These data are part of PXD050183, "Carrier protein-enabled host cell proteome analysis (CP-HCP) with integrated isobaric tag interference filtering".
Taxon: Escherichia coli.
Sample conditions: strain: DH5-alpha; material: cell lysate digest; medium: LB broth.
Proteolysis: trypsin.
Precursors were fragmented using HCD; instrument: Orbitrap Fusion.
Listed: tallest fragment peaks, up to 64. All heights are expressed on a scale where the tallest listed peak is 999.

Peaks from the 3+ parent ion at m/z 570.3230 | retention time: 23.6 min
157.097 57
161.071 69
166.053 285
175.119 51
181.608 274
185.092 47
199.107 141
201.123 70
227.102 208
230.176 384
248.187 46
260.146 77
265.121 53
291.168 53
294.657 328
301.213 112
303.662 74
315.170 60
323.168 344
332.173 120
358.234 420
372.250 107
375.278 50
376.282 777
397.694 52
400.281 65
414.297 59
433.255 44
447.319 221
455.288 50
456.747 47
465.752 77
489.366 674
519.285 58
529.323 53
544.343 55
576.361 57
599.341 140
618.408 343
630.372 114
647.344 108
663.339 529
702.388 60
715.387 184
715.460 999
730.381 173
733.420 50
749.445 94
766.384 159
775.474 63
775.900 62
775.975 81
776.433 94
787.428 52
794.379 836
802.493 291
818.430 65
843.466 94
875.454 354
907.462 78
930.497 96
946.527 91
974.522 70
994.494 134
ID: [TMT6plex]-AAM[Oxidation]SGMLSPELK[TMT6plex] (confidence 0.99)
Modified residues: a TMT 6/10/11-plex tag on the N-terminus, oxidation on M3 and a TMT 6/10/11-plex tag on K12
Theoretical neutral mass: 1707.9305 Da
Matched intensity: 59%
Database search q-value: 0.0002
Species: Escherichia coli
Precursor neutral mass: 1707.947 Da
Stretches of unproven order: S4-G5
Fragment matches: 715.460 -> y(4); 794.379 -> b(6); 376.282 -> y(1); 489.366 -> y(2); 663.339 -> b(5); 358.234 -> y(4)++; 618.408 -> y(3); 802.493 -> y(5); 227.102 -> internal-PE; 730.381 -> b(6)-CH4SO; 766.384 -> a(6); 199.107 -> internal-PE-CO; 599.341 -> b(5)-CH4SO; 994.494 -> b(8); 301.213 -> b(1); 372.250 -> b(2); 930.497 -> b(8)-CH4SO; 843.466 -> b(7)-CH4SO; 907.462 -> b(7); 201.123 -> internal-LS; 519.285 -> b(3); 157.097 -> internal-SP-CO; 455.288 -> b(3)-CH4SO; 185.092 -> internal-SP